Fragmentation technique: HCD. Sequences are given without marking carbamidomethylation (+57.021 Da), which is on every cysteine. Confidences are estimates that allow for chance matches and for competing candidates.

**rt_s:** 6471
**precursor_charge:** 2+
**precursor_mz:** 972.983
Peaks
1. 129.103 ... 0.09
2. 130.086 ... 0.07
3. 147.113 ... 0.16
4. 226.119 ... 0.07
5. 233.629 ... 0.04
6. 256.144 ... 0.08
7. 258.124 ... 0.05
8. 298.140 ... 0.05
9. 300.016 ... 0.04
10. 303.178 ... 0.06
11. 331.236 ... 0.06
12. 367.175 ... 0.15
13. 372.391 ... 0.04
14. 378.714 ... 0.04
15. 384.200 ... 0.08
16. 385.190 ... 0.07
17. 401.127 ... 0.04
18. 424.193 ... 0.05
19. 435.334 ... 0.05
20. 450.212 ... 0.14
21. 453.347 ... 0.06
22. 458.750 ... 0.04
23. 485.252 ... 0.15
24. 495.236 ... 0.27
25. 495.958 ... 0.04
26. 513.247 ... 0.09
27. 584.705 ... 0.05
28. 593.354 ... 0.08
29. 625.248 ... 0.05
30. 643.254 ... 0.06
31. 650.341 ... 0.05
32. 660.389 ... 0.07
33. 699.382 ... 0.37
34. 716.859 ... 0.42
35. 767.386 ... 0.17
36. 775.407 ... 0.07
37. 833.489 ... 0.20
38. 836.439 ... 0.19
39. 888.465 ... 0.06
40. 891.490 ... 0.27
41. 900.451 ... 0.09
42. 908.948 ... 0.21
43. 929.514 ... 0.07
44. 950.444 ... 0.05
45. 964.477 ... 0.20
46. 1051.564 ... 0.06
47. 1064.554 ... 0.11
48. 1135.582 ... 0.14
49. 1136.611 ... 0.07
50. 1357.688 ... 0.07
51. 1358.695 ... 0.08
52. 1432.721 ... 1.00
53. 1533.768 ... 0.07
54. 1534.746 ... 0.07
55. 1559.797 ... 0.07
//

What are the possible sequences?
AGPWTPEAAVEHPEAVRQ
Match confidence: confident

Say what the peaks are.
1432.721 = y13, 716.859 = y13^2, 699.382 = y6, 495.236 = b5-H2O, 908.948 = y16^2, 964.477 = prec-NH3^2, 836.439 = y7, 767.386 = y14^2, 367.175 = PWT-H2O internal, 485.252 = a5, 1135.582 = y10, 1064.554 = y9, 900.451 = y16-NH3^2, 513.247 = b5, 226.119 = b3, 385.190 = PWT internal, 1533.768 = y14, 303.178 = y2, 298.140 = PEA internal

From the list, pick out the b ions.
b3 and b5.